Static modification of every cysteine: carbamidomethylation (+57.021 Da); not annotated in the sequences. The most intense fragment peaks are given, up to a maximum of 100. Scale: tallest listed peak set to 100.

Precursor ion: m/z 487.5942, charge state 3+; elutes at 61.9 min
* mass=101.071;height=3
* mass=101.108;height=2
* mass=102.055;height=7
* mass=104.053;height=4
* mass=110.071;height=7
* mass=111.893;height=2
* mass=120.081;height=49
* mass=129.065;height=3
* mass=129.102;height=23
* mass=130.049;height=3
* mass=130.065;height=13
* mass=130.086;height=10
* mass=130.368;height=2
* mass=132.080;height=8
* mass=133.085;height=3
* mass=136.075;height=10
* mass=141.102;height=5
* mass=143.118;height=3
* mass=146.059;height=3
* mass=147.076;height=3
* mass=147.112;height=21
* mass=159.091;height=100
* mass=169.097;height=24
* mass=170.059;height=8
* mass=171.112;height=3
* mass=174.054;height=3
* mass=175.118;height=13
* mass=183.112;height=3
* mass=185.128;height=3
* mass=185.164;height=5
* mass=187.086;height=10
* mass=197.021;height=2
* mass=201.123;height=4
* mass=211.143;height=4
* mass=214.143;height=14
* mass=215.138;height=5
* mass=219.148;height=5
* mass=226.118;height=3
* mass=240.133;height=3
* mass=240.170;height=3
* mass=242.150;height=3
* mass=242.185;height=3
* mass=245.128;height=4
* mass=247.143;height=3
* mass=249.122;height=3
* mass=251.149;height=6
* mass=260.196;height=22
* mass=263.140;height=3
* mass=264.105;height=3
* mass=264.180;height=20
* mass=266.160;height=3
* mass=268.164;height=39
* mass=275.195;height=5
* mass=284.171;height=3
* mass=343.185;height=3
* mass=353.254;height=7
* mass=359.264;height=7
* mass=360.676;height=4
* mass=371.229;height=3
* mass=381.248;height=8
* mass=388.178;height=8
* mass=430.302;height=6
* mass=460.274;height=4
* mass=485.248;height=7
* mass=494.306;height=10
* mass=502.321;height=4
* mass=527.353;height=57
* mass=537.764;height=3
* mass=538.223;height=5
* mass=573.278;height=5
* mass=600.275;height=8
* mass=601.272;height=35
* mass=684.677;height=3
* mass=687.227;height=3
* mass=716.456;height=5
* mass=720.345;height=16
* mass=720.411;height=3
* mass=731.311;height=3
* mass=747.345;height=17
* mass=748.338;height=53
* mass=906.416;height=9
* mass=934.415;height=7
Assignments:
mz,ion
101.108,imm(K)
102.055,imm(E)
120.081,imm(F)
129.102,y1-H2O
130.086,y1-NH3
141.102,int. PA-CO
143.118,int. AV-CO
147.112,y1
159.091,imm(W)
169.097,int. PA
171.112,int. AV
242.185,y2-H2O
260.196,y2
264.180,y5²⁺
268.164,int. PAV
343.185,b2
359.264,y3
381.248,int. PAVL
430.302,y4
527.353,y5
573.278,a4
601.272,b4
720.345,a5
731.311,b5-NH3
748.338,b5
906.416,a6
934.415,b6
Call: WREEFWPAVLK (confident)
Mods: none
Chemical formula: C72H101N17O16
Precursor error: -0.3 ppm
Share of listed intensity explained: 66%
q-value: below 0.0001
Protein: NADPH--cytochrome P450 reductase (LOC116303339, A0A6P8IPB5)

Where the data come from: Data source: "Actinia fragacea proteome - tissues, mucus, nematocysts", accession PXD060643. The sample comes from Actinia fragacea. Sample conditions: material: nematocysts; extract: SDT buffer protein extract, trypsin digest. Digestion protease: trypsin. The measurements were made on Q Exactive HF.